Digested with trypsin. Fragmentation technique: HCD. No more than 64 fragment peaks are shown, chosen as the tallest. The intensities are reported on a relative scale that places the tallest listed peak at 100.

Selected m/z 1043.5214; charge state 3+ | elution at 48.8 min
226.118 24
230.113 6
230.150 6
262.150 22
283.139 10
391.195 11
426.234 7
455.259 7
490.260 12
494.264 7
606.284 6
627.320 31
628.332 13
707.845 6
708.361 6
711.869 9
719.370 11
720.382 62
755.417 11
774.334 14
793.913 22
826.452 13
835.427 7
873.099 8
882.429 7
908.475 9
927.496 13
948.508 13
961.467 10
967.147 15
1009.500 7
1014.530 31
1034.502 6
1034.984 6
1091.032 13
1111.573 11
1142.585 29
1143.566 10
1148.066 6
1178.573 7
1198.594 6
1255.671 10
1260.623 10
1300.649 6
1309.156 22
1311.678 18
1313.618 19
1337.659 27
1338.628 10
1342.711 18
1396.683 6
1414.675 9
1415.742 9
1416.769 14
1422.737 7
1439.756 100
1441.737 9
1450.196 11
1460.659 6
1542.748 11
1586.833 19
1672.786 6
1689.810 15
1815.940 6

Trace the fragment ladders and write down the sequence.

From precursor m/z 1043.5214 and charge 3+, the neutral mass comes to 3127.542 Da.

The y-ion series, read from the C-terminus, with a start of 19.018 (water plus a proton):
y2 262.150: +243.132 = a gap consistent with D + K, or R + S
y3 391.195: +129.045 = E
y4 490.260: +99.065 = V
y5 627.320: +137.060 = H
y6 755.417: +128.097 = K
y7 826.452: +71.035 = A
y8 927.496: +101.044 = T
y9 1014.530: +87.034 = S
y10 1142.585: +128.055 = Q
y11 1255.671: +113.086 = L/I
y12 1342.711: +87.040 = S
y13 1439.756: +97.045 = P
y14 1586.833: +147.077 = F
y16 1815.940: +229.107 = a gap consistent with Q + T
What remains between the final y ion and the whole peptide (MH+)? 1312.61 = a gap (residues unknown)

b series (read from the N-terminus; start 1.007, a proton):
b2 230.150: +229.143 = a gap consistent with K + T
b4 455.259: +225.109 = a gap consistent with P + Q
b(n) 835.427: +380.168 = a gap (residues unknown)
b(n) 948.508: +113.081 = L/I
b(n) 1111.573: +163.065 = Y
b(n) 1198.594: +87.021 = S
b(n) 1313.618: +115.024 = D
b(n) 1414.675: +101.057 = T
b(n) 1542.748: +128.073 = Q
b(n) 1689.810: +147.062 = F

The steps fix <229.143><225.109><380.168>LYSDTQFPSLQSTAKHVE<243.132>, where a mass stands for residues that they leave open. I and L are not distinguished.

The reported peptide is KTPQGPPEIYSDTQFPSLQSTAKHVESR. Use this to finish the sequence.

229.143: KT, 229.143 by calculation
225.109: PQ, 225.111 by calculation
380.168: GPPE, 380.170 by calculation
243.132: SR, 243.133 by calculation
Peptide mass: 3127.557 Da (calculated).

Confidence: 99%
Fragment matches:
* 226.118 = PQ internal
* 230.113 = TQ internal
* 230.150 = b2
* 262.150 = y2
* 283.139 = PQG internal
* 391.195 = y3
* 426.234 = PSLQ internal
* 455.259 = b4
* 490.260 = y4
* 494.264 = b5-H2O
* 606.284 = PQGPPE internal
* 627.320 = y5
* 628.332 = y11^2
* 707.845 = b13^2
* 711.869 = y13-NH3^2
* 720.382 = y13^2
* 755.417 = y6
* 793.913 = y14^2
* 826.452 = y7
* 835.427 = b8
* 908.475 = y16^2
* 927.496 = y8
* 948.508 = b9
* 967.147 = y26^3
* 1009.500 = y18^2
* 1014.530 = y9
* 1091.032 = y19^2
* 1111.573 = b10
* 1142.585 = y10
* 1143.566 = b21-NH3^2
* 1178.573 = b22-H2O^2
* 1198.594 = b11
* 1255.671 = y11
* 1260.623 = y22^2
* 1300.649 = y23-NH3^2
* 1309.156 = y23^2
* 1313.618 = b12
* 1337.659 = y24^2
* 1342.711 = y12
* 1396.683 = b13-H2O
* 1414.675 = b13
* 1422.737 = y13-NH3
* 1439.756 = y13
* 1450.196 = y26^2
* 1542.748 = b14
* 1586.833 = y14
* 1672.786 = b15-NH3
* 1689.810 = b15
* 1815.940 = y16